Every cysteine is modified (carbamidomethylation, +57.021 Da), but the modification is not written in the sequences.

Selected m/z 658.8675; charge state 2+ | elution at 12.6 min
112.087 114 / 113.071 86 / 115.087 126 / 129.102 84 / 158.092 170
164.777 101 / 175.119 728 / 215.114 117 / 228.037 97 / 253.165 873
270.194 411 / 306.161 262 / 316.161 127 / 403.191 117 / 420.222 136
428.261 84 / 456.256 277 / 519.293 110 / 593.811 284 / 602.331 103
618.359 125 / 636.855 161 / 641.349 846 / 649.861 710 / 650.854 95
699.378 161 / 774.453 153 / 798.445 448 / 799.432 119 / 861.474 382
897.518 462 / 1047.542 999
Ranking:
* LRGESGVVVSTGR (confidence 99%)
Elemental formula: C54H97N19O19 | Mass error: -0.3 ppm | Backbone bonds with an ion: 8 of 12 | Stretches of unproven order: G3-E4, G6-V7, S10-G12
Fragment ions: 112.087: R-NH3 immonium, 158.092: y1-NH3+, 175.119: y1+, 215.114: y2-NH3+, 253.165: b2-NH3+, 270.194: b2+, 316.161: y3-NH3+, 403.191: y4-NH3+, 420.222: y4+, 428.261: a4+, 456.256: b4+, 519.293: y5+, 593.811: y12-NH3++, 602.331: y12++, 618.359: y6+, 649.861: precursor-H2O++, 699.378: b7+, 774.453: y8+, 798.445: b8+, 861.474: y9+, 897.518: b9+, 1047.542: y11+

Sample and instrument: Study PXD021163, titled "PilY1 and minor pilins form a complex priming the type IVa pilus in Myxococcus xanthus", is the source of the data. Source organism: Myxococcus xanthus DK 1622. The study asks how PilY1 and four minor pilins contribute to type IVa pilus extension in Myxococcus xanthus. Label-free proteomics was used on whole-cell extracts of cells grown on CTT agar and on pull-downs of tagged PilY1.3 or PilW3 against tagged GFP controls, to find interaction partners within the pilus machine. Conditions of this sample: strain: DK1622 derivative. The protein sample was treated with trypsin for digestion. The measurements were made on Q Exactive.